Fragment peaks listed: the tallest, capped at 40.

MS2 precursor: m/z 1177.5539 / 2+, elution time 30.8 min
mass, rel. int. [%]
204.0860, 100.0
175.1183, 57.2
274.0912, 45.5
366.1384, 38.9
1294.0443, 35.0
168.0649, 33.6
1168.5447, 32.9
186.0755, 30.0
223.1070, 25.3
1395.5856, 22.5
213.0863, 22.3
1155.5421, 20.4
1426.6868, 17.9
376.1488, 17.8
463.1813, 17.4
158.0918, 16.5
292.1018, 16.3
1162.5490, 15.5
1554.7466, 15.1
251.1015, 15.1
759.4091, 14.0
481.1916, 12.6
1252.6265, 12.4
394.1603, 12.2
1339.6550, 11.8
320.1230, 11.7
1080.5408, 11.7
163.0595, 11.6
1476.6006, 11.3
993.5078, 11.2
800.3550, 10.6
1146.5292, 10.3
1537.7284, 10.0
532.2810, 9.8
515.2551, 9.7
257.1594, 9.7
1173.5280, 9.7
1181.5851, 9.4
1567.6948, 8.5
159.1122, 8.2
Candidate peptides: {"(+42.01)-TSYSYRQSSATSSFGGLGGGSVR": "high"}
Modifications: acetylation on the N-terminus | Chemical formula: C99H152N30O37 | Mass error: -0.1 ppm | Intensity explained: 47% | Cleavages seen: 12 of 22 | Precursor neutral mass: 2353.093 Da
Ions assigned: 175.1183 [y1] | 532.2810 [y6] | 759.4091 [y9] | 993.5078 [y11] | 1080.5408 [y12] | 1181.5851 [y13] | 1252.6265 [y14] | 1339.6550 [y15] | 1426.6868 [y16] | 1554.7466 [y17] | 394.1603 [b3] | 481.1916 [b4] | 800.3550 [b6] | 158.0918 [y1-NH3] | 257.1594 [y2-NH3] | 515.2551 [y6-NH3] | 1537.7284 [y17-NH3] | 213.0863 [b2-H2O] | 376.1488 [b3-H2O] | 463.1813 [b4-H2O] | 1168.5447 [prec-H2O++] | 223.1070 [int SY-CO] | 251.1015 [int SY]

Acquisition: Enzyme: trypsin. Fragmentation was done with HCD.